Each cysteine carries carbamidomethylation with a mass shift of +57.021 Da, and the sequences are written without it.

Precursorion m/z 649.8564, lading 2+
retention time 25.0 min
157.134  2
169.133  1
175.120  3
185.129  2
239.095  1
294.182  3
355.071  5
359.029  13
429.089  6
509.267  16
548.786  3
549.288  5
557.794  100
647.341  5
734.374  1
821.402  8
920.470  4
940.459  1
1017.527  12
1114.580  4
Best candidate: ALPPVSSPHTHR (99%)
Calculated mass: 1297.6891 Da
Mass error: +7.0 ppm
Share of listed intensity explained: 83%
Backbone bonds with an ion: 7 of 11
Source protein: Epidermal growth factor receptor kinase substrate 8-like protein 2 (EPS8L2, Q9H6S3)
Organism: Homo sapiens
Precursor neutral mass: 1297.698 Da
Ion assignments:
157.13 a_2
175.12 y_1
185.13 b_2
294.18 int(PPV)
509.27 y_9^2
548.79 y_10-H2O^2
557.79 y_10^2
647.34 y_5
734.37 y_6
821.40 y_7
920.47 y_8
1017.53 y_9
1114.58 y_10

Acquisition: The sample originates from Homo sapiens. Which fragmentation method? HCD.